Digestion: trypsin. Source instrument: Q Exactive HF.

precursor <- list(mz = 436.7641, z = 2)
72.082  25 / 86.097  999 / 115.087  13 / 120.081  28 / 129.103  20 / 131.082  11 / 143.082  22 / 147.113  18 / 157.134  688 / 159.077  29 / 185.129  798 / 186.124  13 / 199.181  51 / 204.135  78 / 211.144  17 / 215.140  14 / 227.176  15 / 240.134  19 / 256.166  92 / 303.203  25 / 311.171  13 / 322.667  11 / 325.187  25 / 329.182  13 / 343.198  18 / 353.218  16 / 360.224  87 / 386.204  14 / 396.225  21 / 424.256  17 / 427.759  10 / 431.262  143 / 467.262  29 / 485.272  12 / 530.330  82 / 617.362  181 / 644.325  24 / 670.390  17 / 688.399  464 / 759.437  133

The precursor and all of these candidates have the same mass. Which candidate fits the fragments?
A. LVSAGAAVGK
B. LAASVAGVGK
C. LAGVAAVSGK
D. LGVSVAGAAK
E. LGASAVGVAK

B

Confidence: 99%
Interpreted peaks:
- imm V, 72.082
- imm L/I, 86.097
- int AA-CO, 115.087
- y1-H2O+, 129.103
- int AS-CO, 131.082
- int AA, 143.082
- y1+, 147.113
- a2+, 157.134
- int AS, 159.077
- b2+, 185.129
- y2-H2O+, 186.124
- y2+, 204.135
- b3+, 256.166
- y3+, 303.203
- b4-H2O+, 325.187
- int AASV, 329.182
- b4+, 343.198
- y4+, 360.224
- b5-H2O+, 424.256
- precursor-H2O++, 427.759
- y5+, 431.262
- y6+, 530.330
- y7+, 617.362
- y8-H2O+, 670.390
- y8+, 688.399
- y9+, 759.437